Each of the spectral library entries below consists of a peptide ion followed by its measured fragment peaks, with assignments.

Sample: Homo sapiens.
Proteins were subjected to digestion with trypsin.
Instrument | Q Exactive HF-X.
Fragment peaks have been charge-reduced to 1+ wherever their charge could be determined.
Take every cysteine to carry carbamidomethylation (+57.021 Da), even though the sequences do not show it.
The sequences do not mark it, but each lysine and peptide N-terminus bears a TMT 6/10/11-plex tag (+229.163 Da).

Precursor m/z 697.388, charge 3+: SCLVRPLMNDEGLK
101.07 = 7
102.05 = 4 <immonium E>
104.05 = 6 <immonium M>
110.07 = 47
112.09 = 6 <immonium R-NH3>
115.09 = 5
120.08 = 14
136.08 = 15
173.15 = 6
175.12 = 15
175.16 = 6
176.16 = 6
183.15 = 8
186.15 = 5
188.16 = 9
211.14 = 5
218.15 = 4
230.17 = 100 <intact tag>
245.18 = 4 <y2²⁺>
248.18 = 17
301.24 = 4
317.20 = 4 <b1>
329.24 = 8
331.22 = 6
343.25 = 5
376.28 = 43 <y1>
442.32 = 5
444.30 = 5
447.31 = 5
463.31 = 5
473.33 = 7
477.23 = 12 <b2>
489.36 = 7 <y2>
514.32 = 6
543.37 = 4
546.38 = 13 <y3>
570.38 = 7
585.33 = 8 <b8-NH3²⁺>
590.32 = 20 <b3>
627.41 = 4
675.42 = 12 <y4>
706.41 = 4
790.45 = 4 <y5>
828.46 = 18 <b5-NH3>
904.50 = 6 <y6>
925.51 = 10 <b6-NH3>
959.00 = 4
1035.53 = 4 <y7>
1038.59 = 4 <b7-NH3>
1161.71 = 5
1237.66 = 8
1239.68 = 11
1245.67 = 5 <y9>
1258.61 = 7
1289.76 = 7
1344.75 = 7
1376.76 = 7
1415.73 = 26 <b10>
1545.78 = 5
1602.80 = 5
1861.99 = 8
1918.01 = 6
1934.02 = 63
2091.15 = 66
Match probability: 0.99

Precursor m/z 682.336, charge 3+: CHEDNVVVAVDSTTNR
101.07 = 1
102.05 = 3 <immonium E>
110.07 = 4 <immonium H>
112.09 = 1 <immonium R-NH3>
136.08 = 1
143.12 = 3 <int. VA-CO>
158.09 = 2 <y1-NH3>
171.11 = 2 <int. VA>
171.15 = 2 <int. VV-CO>
175.12 = 9 <y1>
178.05 = 1
186.12 = 1
199.14 = 2 <int. VV>
214.28 = 3
230.17 = 8 <intact tag>
248.18 = 3
272.14 = 3 <y2-NH3>
289.16 = 1 <y2>
373.18 = 1 <y3-NH3>
376.28 = 2
390.20 = 4 <b1>
434.18 = 3 <b5-H2O²⁺>
469.72 = 2
474.24 = 1
491.26 = 1 <y4>
496.27 = 2
499.27 = 7 <a2>
527.26 = 10 <b2>
578.29 = 22 <y5>
628.31 = 3 <a3>
656.30 = 10 <b3>
693.32 = 10 <y6>
737.42 = 1
753.32 = 1 <b4-H2O>
771.33 = 36 <b4>
792.39 = 8 <y7>
828.43 = 1
840.35 = 8
857.38 = 18 <a5>
863.42 = 17 <y8>
868.35 = 10 <b5-NH3>
885.37 = 100 <b5>
902.55 = 1
921.41 = 1
939.42 = 15
956.45 = 32 <a6>
962.49 = 19 <y9>
966.43 = 2 <b6-H2O>
984.44 = 41 <b6>
996.52 = 1
1038.49 = 2
1055.52 = 3 <a7>
1061.56 = 8 <y10>
1083.51 = 8 <b7>
1166.59 = 5
1208.67 = 1
1263.65 = 4
1363.63 = 1
1363.71 = 14
1363.79 = 8
1872.07 = 1
1890.08 = 1
2028.19 = 2
2046.21 = 5
Match probability: 0.99

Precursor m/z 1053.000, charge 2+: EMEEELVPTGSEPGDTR
102.06 = 1 <immonium E>
138.06 = 5
157.11 = 1 <y1-H2O>
158.09 = 2 <y1-NH3>
168.07 = 3
173.15 = 2
175.12 = 9 <y1>
186.08 = 1
188.16 = 2
204.09 = 5
230.17 = 15 <intact tag>
232.14 = 3
258.16 = 2 <y2-H2O>
259.14 = 3 <y2-NH3>
270.11 = 3 <int. PGD>
276.17 = 100 <y2>
331.22 = 6 <a1>
343.16 = 1 <int. PTGS>
359.21 = 15 <b1>
373.18 = 1 <y3-H2O>
388.18 = 1
401.93 = 1
401.95 = 1
462.26 = 2 <a2>
467.23 = 1
472.20 = 2 <int. PTGSE>
485.24 = 2
490.26 = 7 <b2>
528.24 = 7 <y5-NH3>
546.27 = 3
591.30 = 3 <a3>
619.30 = 11 <b3>
674.31 = 2 <y6>
684.50 = 1
720.35 = 2 <a4>
741.31 = 2
744.41 = 2
748.34 = 12 <b4>
818.37 = 2 <y8>
849.39 = 5 <a5>
877.38 = 35 <b5>
962.48 = 7 <a6>
972.45 = 1 <b6-H2O>
990.47 = 48 <b6>
999.44 = 1 <y10-NH3>
1016.47 = 37 <y10>
1030.99 = 2
1059.52 = 2
1061.54 = 4 <a7>
1071.52 = 2 <b7-H2O>
1089.54 = 36 <b7>
1115.54 = 7 <y11>
1228.62 = 4 <y12>
1357.66 = 5 <y13>
1408.94 = 1
1486.70 = 1 <y14>
1560.73 = 1 <b12>
1615.74 = 2 <y15>
1746.78 = 5 <y16>
1829.84 = 2 <b15>
1947.87 = 12
2085.98 = 4
2104.24 = 2
2105.00 = 74 <parent>
Match probability: 0.99

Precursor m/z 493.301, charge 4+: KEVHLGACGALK
102.05 = 15 <immonium E>
110.07 = 61 <immonium H>
117.07 = 5
120.08 = 7
133.04 = 14 <immonium C(cam)>
136.08 = 29
154.09 = 10
155.08 = 7
157.13 = 5
175.12 = 18
195.11 = 11
202.12 = 25
213.68 = 8
220.13 = 6
230.17 = 65 <intact tag>
235.64 = 5
249.64 = 6
287.18 = 6
289.10 = 5 <int. GAC>
305.19 = 11
331.22 = 5
342.67 = 5
361.21 = 9
372.23 = 8
373.28 = 20
376.28 = 60 <y1>
386.26 = 20
387.31 = 23
390.24 = 11
420.26 = 5
444.30 = 5
457.28 = 10
471.35 = 11 <y2-H2O>
472.32 = 7
475.29 = 23
489.36 = 25 <y2>
491.30 = 9
498.27 = 9
505.32 = 6
560.40 = 8 <y3>
601.36 = 6
617.42 = 14 <y4>
688.47 = 11 <a2>
702.39 = 6
716.47 = 51 <b2>
760.49 = 13
787.54 = 19 <a3>
799.36 = 6
815.54 = 56 <b3>
924.60 = 65 <a4>
952.60 = 100 <b4>
1018.57 = 6
1029.67 = 7
1037.69 = 7 <a5>
1065.68 = 8 <b5>
1104.61 = 11
1122.70 = 43 <b6>
1131.66 = 9
1165.75 = 5 <a7>
1193.74 = 7 <b7>
1232.71 = 13
1262.76 = 7
1303.74 = 25
1307.75 = 14
Match probability: 0.99

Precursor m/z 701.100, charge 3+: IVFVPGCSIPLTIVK
120.08 = 1 <immonium F>
133.04 = 3 <immonium C(cam)>
155.08 = 7 <int. PG>
172.11 = 3
173.13 = 1
183.15 = 16 <int. IP-CO>
187.14 = 3 <int. LT-CO>
211.14 = 11 <int. IP>
215.14 = 3 <int. LT>
224.10 = 6
230.17 = 11 <intact tag>
268.17 = 2
287.12 = 5
293.12 = 24
294.18 = 13 <int. PLT-H2O>
311.14 = 6
312.19 = 12 <int. PLT>
315.11 = 5 <int. PGC>
315.26 = 3 <a1>
343.25 = 8 <b1>
374.15 = 1
376.28 = 24 <y1>
379.27 = 2
384.13 = 6
397.28 = 2
402.14 = 3 <int. PGCS>
407.27 = 3
414.33 = 1 <a2>
425.28 = 3 <int. IPLT>
442.32 = 16 <b2>
475.35 = 37 <y2>
487.23 = 2
497.22 = 1
561.40 = 4 <a3>
588.43 = 13 <y3>
589.39 = 47 <b3>
660.47 = 7 <a4>
671.47 = 1 <y4-H2O>
688.46 = 100 <b4>
784.55 = 1 <y5-H2O>
802.56 = 5 <y5>
842.54 = 5 <b6>
881.60 = 5 <y6-H2O>
899.61 = 40 <y6>
911.56 = 2
998.59 = 1
1002.57 = 3 <b7>
1061.61 = 1 <a8>
1071.59 = 9 <b8-H2O>
1089.60 = 9 <b8>
1174.68 = 1 <a9>
1184.67 = 1 <b9-H2O>
1202.68 = 3 <b9>
Match probability: 0.99